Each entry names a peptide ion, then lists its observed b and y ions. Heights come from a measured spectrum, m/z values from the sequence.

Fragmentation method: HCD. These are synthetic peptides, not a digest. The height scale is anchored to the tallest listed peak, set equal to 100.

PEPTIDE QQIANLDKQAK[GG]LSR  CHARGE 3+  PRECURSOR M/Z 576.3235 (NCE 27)
175.119	4	y1
257.124	10	b2
262.151	7	y2
309.190	2	y4(2+)
344.709	3	y5(2+)
370.208	3	b3
375.235	11	y3
408.738	2	y6(2+)
456.251	2	b8(2+)
472.785	19	y7(2+)
530.299	20	y8(2+)
586.841	27	y9(2+)
617.373	14	y4
643.862	55	y10(2+)
668.373	2	b6
679.381	100	y11(2+)
688.410	19	y5
735.923	66	y12(2+)
783.400	1	b7
799.952	4	y13(2+)
816.469	13	y6
911.495	2	b8
944.564	3	y7
1059.591	2	y8

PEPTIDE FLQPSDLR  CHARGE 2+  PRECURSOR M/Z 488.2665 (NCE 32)
175.119	18	y1
261.160	16	b2
288.203	95	y2
294.161	5	y5(2+)
389.218	6	b3
403.230	3	y3
490.262	9	y4
587.315	100	y5
715.373	30	y6
828.457	3	y7

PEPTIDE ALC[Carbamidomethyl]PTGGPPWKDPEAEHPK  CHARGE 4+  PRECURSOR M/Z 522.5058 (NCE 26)
185.128	17	b2
244.166	22	y2
345.159	23	b3
404.203	28	y7(2+)
525.764	7	y9(2+)
581.304	18	y5
581.621	100	y16(3+)
618.804	7	y10(2+)
634.965	81	y17(3+)
657.302	26	b7
667.330	58	y11(2+)
715.857	12	y12(2+)
772.878	25	y14(2+)
807.400	21	y7
823.402	26	y15(2+)
871.928	7	y16(2+)
922.427	11	y8